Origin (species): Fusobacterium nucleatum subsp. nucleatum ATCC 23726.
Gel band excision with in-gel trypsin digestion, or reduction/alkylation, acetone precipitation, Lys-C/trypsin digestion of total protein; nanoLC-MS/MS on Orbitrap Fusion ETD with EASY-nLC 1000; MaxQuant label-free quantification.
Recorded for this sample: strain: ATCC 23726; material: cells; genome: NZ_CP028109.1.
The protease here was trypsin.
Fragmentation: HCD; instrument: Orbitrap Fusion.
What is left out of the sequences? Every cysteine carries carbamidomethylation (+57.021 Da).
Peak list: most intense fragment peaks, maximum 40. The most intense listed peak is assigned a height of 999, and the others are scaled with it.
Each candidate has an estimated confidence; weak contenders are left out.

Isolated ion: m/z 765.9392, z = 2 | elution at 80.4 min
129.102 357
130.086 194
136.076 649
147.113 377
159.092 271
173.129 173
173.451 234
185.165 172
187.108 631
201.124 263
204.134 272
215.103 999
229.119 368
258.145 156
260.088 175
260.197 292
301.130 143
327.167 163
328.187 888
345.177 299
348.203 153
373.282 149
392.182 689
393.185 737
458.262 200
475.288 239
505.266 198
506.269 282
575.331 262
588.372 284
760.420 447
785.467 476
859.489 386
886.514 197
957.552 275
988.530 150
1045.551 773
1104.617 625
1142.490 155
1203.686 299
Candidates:
1. DVIVFATPLHYKK (99%)
Monoisotopic mass: 1529.8606 Da
Bond coverage: 8 of 12
Protein: phosphoribosylglycinamide formyltransferase 1 (purN, D5RFG8)
Location: 29-41
Measured neutral mass: 1529.864 Da
Order not fixed by the main ion series: D1-V2, P8-L9, H10-K12
Peak assignments: 129.10 [y1-18], 130.09 [y1-17], 136.08 [immonium Y], 147.11 [y1], 187.11 [a2], 215.10 [b2], 301.13 [internal HY], 328.19 [b3], 348.20 [internal PLH], 575.33 [y4], 785.47 [y6], 886.51 [y7], 957.55 [y8], 1104.62 [y9], 1203.69 [y10]